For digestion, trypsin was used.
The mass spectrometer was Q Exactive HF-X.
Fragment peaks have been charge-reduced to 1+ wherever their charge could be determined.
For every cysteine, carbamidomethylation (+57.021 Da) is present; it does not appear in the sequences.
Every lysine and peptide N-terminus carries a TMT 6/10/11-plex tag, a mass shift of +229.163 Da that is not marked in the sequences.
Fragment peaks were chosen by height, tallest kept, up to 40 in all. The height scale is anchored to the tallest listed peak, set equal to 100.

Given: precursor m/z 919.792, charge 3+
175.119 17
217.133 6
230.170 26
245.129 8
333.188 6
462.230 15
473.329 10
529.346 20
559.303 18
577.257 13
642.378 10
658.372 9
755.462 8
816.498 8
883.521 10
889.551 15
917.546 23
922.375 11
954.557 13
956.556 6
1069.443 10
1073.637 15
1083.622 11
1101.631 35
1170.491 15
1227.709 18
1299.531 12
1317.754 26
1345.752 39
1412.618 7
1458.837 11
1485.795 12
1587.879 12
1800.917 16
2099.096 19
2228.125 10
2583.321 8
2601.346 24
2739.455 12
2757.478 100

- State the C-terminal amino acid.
  R = arginine.

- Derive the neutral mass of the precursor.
  Neutral mass = 3 × (m/z − 1.00728) = 2756.354 Da.

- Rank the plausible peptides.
  DKNTPSPFIETFTEDDEASR
Match confidence: 99%
Could also be: none

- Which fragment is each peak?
  y1	175.12
y3	333.19
y4	462.23
y5	577.26
y8	922.38
y9	1069.44
y10	1170.49
y11	1299.53
y12	1412.62
b3	816.50
b4	917.55
b6	1101.63
b8	1345.75
b9	1458.84
b10	1587.88
b6-H2O	1083.62
a4	889.55
a6	1073.64
a8	1317.75
cleaved tag	230.17

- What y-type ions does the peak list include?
  y1, y3, y4, y5, y8, y9, y10, y11 and y12.

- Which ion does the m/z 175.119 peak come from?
  Identity of m/z 175.119: y1 - the last residue (R), charge 1+.